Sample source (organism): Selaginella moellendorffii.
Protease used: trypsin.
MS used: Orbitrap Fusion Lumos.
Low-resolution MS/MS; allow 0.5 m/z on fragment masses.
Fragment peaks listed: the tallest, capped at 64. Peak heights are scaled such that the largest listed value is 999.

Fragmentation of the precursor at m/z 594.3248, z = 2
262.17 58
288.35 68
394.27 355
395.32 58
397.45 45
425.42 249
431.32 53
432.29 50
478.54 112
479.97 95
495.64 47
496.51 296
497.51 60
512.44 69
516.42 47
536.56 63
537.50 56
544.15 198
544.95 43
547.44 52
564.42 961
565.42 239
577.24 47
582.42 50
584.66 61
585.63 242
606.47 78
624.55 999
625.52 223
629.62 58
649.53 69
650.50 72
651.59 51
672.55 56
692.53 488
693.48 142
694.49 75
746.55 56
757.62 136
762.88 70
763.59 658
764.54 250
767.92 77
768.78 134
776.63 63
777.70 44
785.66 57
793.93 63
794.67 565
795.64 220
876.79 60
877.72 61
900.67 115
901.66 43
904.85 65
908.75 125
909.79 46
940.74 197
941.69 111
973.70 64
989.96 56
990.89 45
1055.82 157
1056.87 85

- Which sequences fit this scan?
  TLPLAQGINFN
How sure: 99%

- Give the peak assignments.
  * 394.27 = y3+
* 564.42 = y5+
* 692.53 = y6+
* 763.59 = y7+
* 973.70 = y9+
* 425.42 = b4+
* 496.51 = b5+
* 624.55 = b6+
* 794.67 = b8+
* 908.75 = b9+
* 1055.82 = b10+
* 547.44 = y5-NH3+
* 746.55 = y7-NH3+
* 478.54 = b5-H2O+
* 606.47 = b6-H2O+
* 776.63 = b8-H2O+
* 397.45 = a4+
* 585.63 = p-H2O++
* 395.32 = y3+ isotope
* 497.51 = b5+ isotope
* 565.42 = y5+ isotope
* 625.52 = b6+ isotope
* 693.48 = y6+ isotope
* 764.54 = y7+ isotope
* 795.64 = b8+ isotope
* 909.79 = b9+ isotope
* 1056.87 = b10+ isotope

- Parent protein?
  aldehyde dehydrogenase (NAD(+)) (SELMODRAFT_164276, D8QN83), residues 501 to 511 (not unique: other genes encoding it, 1).

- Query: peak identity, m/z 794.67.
  At m/z 794.67: b8+, corresponding to the first 8 residues (TLPLAQGI), charge 1+.

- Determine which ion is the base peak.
  The ion at m/z 624.55 is b6+, corresponding to the first 6 residues (TLPLAQ), charge 1+.

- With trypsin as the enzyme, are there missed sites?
  No.